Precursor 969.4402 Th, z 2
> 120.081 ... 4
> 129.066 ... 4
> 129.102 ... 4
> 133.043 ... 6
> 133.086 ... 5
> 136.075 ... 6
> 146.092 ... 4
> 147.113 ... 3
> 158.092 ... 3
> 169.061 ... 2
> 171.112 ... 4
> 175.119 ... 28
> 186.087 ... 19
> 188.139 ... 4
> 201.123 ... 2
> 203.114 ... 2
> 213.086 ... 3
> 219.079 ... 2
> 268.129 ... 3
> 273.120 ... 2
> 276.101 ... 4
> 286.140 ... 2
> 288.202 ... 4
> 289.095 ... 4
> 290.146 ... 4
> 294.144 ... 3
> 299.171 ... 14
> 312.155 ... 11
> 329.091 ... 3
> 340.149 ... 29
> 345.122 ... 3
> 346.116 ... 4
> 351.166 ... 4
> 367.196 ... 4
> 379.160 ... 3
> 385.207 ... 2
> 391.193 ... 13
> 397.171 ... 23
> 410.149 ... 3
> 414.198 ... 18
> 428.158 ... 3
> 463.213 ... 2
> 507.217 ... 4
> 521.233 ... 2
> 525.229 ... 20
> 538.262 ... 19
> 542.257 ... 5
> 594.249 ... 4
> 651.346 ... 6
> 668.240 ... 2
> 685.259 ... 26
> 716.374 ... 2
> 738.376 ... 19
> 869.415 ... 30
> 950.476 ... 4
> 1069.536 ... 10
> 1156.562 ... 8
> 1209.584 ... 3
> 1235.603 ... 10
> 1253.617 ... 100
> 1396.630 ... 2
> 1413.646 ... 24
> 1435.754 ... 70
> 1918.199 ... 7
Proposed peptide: [-17.0265]-QDLGQC[+57.0215]PSTVMSLFTDR 99%
Calculated mass: 1936.8659 Da
Mass error: -0.0 ppm
Measured neutral mass: 1936.866 Da
Residues the ladder does not order: Q1-L3, T9-V10
Peak annotations: 175.119 = y1 +R | 290.146 = y2 +D | 391.193 = y3 +T | 538.262 = y4 +F | 651.346 = y5 +L | 738.376 = y6 +S | 869.415 = y7 +M | 1069.536 = y9 +TV | 1156.562 = y10 +S | 1253.617 = y11 +P | 1413.646 = y12 +C[+57.0215] | 340.149 = b3 +[-17.0265]-QDL | 397.171 = b4 +G | 525.229 = b5 +Q | 685.259 = b6 +C[+57.0215] | 158.092 = y1-NH3 | 273.120 = y2-NH3 | 521.233 = y4-NH3 | 950.476 = y8-H2O | 1235.603 = y11-H2O | 1396.630 = y12-NH3 | 379.160 = b4-H2O | 507.217 = b5-H2O | 312.155 = a3 | 171.112 = internal-LG | 186.087 = internal-GQ | 201.123 = internal-TV | 219.079 = internal-MS | 286.140 = internal-DLG | 289.095 = internal-QC[+57.0215] | 299.171 = internal-LGQ | 345.122 = internal-C[+57.0215]PS | 346.116 = internal-GQC[+57.0215] | 385.207 = internal-PSTV | 414.198 = internal-DLGQ | 120.081 = immonium F | 133.043 = immonium C(cam)

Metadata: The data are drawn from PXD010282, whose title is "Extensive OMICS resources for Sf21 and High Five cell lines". Organisms in this study: Spodoptera frugiperda and Trichoplusia ni. Sample conditions: strain: Sf21; material: cells; extract: tryptic peptides, high pH reversed-phase prefractionated; method: MaxQuant Andromeda peak list, HCD FTMS. Peptides were produced with trypsin as the protease. Charge deconvolution was applied to those fragments whose charge was readable.